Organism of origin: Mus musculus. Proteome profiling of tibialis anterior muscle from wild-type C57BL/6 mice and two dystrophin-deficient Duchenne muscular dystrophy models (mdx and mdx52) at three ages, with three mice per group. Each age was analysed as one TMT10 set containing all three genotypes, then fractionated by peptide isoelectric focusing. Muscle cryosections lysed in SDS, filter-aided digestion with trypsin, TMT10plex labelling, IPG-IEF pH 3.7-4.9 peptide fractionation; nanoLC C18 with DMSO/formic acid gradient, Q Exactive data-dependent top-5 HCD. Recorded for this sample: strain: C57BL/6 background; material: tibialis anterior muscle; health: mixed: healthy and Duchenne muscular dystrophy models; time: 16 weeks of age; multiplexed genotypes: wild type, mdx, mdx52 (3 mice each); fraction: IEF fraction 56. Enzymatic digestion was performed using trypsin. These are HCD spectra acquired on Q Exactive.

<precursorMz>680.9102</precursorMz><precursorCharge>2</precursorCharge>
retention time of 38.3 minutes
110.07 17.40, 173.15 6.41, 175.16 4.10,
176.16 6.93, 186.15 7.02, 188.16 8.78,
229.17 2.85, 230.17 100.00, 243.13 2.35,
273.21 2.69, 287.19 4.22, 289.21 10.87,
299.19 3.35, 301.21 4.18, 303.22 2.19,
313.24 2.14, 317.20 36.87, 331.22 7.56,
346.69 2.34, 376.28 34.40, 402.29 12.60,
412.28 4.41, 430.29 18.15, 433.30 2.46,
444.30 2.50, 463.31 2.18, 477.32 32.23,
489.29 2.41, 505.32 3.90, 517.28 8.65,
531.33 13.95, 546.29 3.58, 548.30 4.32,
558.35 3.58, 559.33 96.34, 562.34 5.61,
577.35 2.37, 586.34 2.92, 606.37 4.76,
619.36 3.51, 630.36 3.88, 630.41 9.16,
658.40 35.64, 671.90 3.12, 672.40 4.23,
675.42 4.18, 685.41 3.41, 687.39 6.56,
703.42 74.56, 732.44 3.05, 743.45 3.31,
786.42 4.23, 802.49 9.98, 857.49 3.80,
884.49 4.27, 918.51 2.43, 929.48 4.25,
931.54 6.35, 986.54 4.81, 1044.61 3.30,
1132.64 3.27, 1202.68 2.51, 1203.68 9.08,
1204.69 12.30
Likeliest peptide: [+229.1629]-SIEVPETK[+229.1629]
Posterior probability: 0.99
Mods: a TMT 6/10/11-plex tag on the N-terminus and a TMT 6/10/11-plex tag on K8 | Elemental formula: C55[13C]8H107N11[15N]2O19 | Precursor error: +3.2 ppm | Backbone bonds with an ion: 7 of 7 | Protein: Titin (Ttn, A2ASS6) | Organism: Mus musculus | Residues the ladder does not order: none
Marked peaks: 376.28 y1 | 477.32 y2 | 606.37 y3 | 703.42 y4 | 802.49 y5 | 931.54 y6 | 1044.61 y7 | 317.20 b1 | 430.29 b2 | 559.33 b3 | 658.40 b4 | 884.49 b6 | 685.41 y4-H2O | 412.28 b2-H2O | 289.21 a1 | 402.29 a2 | 531.33 a3 | 671.90 precursor-H2O 2+ | 672.40 precursor-NH3 2+ | 243.13 internal-IE | 230.17 intact tag